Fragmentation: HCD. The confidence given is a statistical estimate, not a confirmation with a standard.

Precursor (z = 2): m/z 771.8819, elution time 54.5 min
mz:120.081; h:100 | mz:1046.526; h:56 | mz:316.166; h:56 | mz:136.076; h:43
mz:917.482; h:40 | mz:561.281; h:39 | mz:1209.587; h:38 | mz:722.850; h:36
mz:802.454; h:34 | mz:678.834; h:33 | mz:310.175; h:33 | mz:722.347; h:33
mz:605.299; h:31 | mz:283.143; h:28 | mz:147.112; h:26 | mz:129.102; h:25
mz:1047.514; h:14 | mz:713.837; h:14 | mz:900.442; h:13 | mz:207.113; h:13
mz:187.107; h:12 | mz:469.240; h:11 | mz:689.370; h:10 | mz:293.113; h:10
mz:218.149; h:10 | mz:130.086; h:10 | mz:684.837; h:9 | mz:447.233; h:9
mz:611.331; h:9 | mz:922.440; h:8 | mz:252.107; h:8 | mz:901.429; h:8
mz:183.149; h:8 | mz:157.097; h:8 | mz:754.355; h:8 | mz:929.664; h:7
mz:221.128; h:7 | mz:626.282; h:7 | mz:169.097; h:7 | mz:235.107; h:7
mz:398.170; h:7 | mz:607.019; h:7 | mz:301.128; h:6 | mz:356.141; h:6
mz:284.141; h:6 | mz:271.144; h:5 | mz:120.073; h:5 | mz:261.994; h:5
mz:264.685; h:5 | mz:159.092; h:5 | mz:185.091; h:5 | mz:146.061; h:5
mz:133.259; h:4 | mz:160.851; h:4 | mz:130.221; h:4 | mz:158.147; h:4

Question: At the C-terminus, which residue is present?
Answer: Lysine [K].

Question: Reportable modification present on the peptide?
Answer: None to report.

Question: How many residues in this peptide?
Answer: Number of residues: 12.

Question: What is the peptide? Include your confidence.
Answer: {"VSFYEDLKNHYK": "99%"}

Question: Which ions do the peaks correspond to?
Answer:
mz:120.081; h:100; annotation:immonium F | mz:1046.526; h:56; annotation:y8 | mz:316.166; h:56; annotation:b3-H2O | mz:136.076; h:43; annotation:immonium Y
mz:917.482; h:40; annotation:y7 | mz:561.281; h:39; annotation:y4 | mz:1209.587; h:38; annotation:y9 | mz:722.850; h:36; annotation:y11^2+ M+1
mz:802.454; h:34; annotation:y6 | mz:678.834; h:33; annotation:y10^2+ | mz:310.175; h:33; annotation:y2 | mz:722.347; h:33; annotation:y11^2+
mz:605.299; h:31; annotation:y9^2+ | mz:283.143; h:28; annotation:unknown | mz:147.112; h:26; annotation:y1 | mz:129.102; h:25; annotation:y1-H2O
mz:1047.514; h:14; annotation:unknown | mz:713.837; h:14; annotation:y11-NH3^2+ | mz:900.442; h:13; annotation:unknown | mz:207.113; h:13; annotation:internal-SF-CO
mz:187.107; h:12; annotation:b2 | mz:469.240; h:11; annotation:unknown | mz:689.370; h:10; annotation:y5 | mz:293.113; h:10; annotation:internal-YE
mz:218.149; h:10; annotation:unknown | mz:130.086; h:10; annotation:y1-NH3 | mz:684.837; h:9; annotation:unknown | mz:447.233; h:9; annotation:y3
mz:611.331; h:9; annotation:unknown | mz:922.440; h:8; annotation:unknown | mz:252.107; h:8; annotation:internal-NH | mz:901.429; h:8; annotation:unknown
mz:183.149; h:8; annotation:unknown | mz:157.097; h:8; annotation:unknown | mz:754.355; h:8; annotation:unknown | mz:929.664; h:7; annotation:unknown
mz:221.128; h:7; annotation:unknown | mz:626.282; h:7; annotation:b5 | mz:169.097; h:7; annotation:b2-H2O | mz:235.107; h:7; annotation:internal-SF
mz:398.170; h:7; annotation:internal-SFY | mz:607.019; h:7; annotation:unknown | mz:301.128; h:6; annotation:internal-HY | mz:356.141; h:6; annotation:unknown
mz:284.141; h:6; annotation:unknown | mz:271.144; h:5; annotation:unknown | mz:120.073; h:5; annotation:unknown | mz:261.994; h:5; annotation:unknown
mz:264.685; h:5; annotation:unknown | mz:159.092; h:5; annotation:unknown | mz:185.091; h:5; annotation:unknown | mz:146.061; h:5; annotation:unknown
mz:133.259; h:4; annotation:unknown | mz:160.851; h:4; annotation:unknown | mz:130.221; h:4; annotation:unknown | mz:158.147; h:4; annotation:unknown

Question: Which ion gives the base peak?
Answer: That's immonium F at m/z 120.081, in other words the immonium ion of phenylalanine.

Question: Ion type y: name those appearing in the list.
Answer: y1, y2, y3, y4, y5, y6, y7, y8, y9, y10 and y11.

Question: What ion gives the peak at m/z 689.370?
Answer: The annotation at m/z 689.370 is y5, which stands for the last 5 residues (KNHYK), charge 1+.